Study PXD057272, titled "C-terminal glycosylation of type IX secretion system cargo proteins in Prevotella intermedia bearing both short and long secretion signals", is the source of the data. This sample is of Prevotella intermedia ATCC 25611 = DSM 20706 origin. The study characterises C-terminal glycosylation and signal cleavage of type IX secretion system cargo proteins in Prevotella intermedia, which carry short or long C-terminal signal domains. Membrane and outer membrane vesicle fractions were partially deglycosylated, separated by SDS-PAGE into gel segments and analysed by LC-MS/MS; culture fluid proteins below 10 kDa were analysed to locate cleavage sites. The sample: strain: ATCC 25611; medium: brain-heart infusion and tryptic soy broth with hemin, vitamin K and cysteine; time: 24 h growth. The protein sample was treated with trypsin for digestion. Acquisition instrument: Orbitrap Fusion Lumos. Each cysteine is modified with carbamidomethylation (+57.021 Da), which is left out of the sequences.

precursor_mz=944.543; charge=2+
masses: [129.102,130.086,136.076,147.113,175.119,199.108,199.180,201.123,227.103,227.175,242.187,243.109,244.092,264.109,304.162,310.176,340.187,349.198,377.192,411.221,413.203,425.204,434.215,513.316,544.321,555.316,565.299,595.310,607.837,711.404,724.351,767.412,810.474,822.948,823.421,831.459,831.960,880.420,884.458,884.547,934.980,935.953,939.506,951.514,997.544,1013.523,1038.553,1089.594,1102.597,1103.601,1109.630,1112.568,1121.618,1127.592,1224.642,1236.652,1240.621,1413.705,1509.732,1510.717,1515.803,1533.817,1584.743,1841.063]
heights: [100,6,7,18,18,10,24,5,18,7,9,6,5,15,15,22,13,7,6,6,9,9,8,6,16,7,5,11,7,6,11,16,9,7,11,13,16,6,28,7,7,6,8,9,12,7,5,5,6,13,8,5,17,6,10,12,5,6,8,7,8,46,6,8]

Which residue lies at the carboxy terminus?
Residue: lysine (K).

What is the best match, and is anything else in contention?
IIKPTVDGLKVEGIDYK
Certainty: confident
Next best: none in contention

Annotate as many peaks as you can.
y1 at 147.113; y2 at 310.176; y3 at 425.204; y5 at 595.310; y6 at 724.351; y7 at 823.421; y8 at 951.514; y10 at 1121.618; y11 at 1236.652; y14 at 1533.817; y14(2+) at 767.412; y15(2+) at 831.459; b2 at 227.175; y1-H2O at 129.102; y1-NH3 at 130.086; y10-H2O at 1103.601; y14-H2O at 1515.803; y15-NH3(2+) at 822.948; a2 at 199.180; internal-PTVD at 413.203; Imm-Y at 136.076; y15(2+) isotope at 831.960

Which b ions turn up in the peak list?
b2.